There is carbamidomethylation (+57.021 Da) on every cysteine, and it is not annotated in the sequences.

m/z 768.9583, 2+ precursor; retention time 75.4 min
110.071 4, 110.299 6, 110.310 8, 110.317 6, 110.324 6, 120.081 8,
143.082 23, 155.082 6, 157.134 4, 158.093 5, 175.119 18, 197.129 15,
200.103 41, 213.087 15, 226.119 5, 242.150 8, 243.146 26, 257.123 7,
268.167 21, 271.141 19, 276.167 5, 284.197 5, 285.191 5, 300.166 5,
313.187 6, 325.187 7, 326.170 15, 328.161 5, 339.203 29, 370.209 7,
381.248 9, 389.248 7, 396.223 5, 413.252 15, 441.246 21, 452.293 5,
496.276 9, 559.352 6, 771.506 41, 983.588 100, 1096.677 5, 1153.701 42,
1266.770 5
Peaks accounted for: 983.588 = y9, 1153.701 = y11, 771.506 = y7, 200.103 = b3, 243.146 = a4, 143.082 = b2, 268.167 = GLP internal, 441.246 = b6, 271.141 = b4, 175.119 = y1, 413.252 = a6, 213.087 = PD internal, 326.170 = LPD internal, 496.276 = PDLVA internal, 381.248 = LGLP internal, 242.150 = GAL internal, 389.248 = y3, 313.187 = AGAL internal, 559.352 = y5, 276.167 = y2, 1266.770 = y12, 158.093 = y1-NH3, 284.197 = LGL internal, 1096.677 = y10
Assignment: AAGALGLPDLVAVLTR - very strong
PTMs: none; Elemental formula: C69H121N19O20; Calculated monoisotopic mass: 1535.9035 Da; Mass error: -1.0 ppm; Share of listed intensity explained: 77%; Peptide ends: one end was not made by the enzyme; Order not fixed by the main ion series: P8-D9, L10-V11, A12-V13

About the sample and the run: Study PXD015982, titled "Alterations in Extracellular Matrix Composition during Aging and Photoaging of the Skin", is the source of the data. The analysed material came from Homo sapiens. The sample: material: skin, inner arm (sun-protected). The digestion used trypsin. Spectra from LTQ Orbitrap Velos.